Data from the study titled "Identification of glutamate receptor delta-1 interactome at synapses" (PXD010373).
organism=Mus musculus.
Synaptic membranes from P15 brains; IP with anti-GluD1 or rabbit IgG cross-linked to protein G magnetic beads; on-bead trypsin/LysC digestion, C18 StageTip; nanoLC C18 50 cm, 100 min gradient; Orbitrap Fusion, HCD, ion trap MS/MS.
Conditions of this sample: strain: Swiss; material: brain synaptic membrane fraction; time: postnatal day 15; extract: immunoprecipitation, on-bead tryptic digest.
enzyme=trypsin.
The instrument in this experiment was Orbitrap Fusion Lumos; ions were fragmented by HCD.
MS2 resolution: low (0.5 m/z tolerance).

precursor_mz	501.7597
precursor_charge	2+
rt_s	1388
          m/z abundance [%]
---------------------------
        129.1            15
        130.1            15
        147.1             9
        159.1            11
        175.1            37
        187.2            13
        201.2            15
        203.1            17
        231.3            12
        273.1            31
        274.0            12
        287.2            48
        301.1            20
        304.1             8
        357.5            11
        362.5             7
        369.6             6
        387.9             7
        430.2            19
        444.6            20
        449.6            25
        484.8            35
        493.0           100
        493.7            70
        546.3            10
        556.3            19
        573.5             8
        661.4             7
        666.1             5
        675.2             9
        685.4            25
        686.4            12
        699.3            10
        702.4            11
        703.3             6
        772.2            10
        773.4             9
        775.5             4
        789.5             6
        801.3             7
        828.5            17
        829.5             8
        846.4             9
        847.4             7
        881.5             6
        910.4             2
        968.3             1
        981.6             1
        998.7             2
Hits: {"NWEIRER": "95%"}
Mods: none
Mass error: +0.6 ppm
Explained intensity: 59%
Backbone bonds with an ion: 4 of 6
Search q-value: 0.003
Organism: Mus musculus
Precursor neutral mass: 1001.505 Da
Peak labels:
- 175.1: y1
- 304.1: y2
- 573.5: y4
- 287.2: y4 2+
- 702.4: y5
- 301.1: b2
- 430.2: b3
- 699.3: b5
- 828.5: b6
- 556.3: y4-NH3
- 685.4: y5-NH3
- 273.1: a2
- 493.0: p-H2O 2+
- 493.7: p-NH3 2+
- 159.1: imm. W
- 686.4: y5-NH3 13C
- 703.3: y5 13C
- 829.5: b6 13C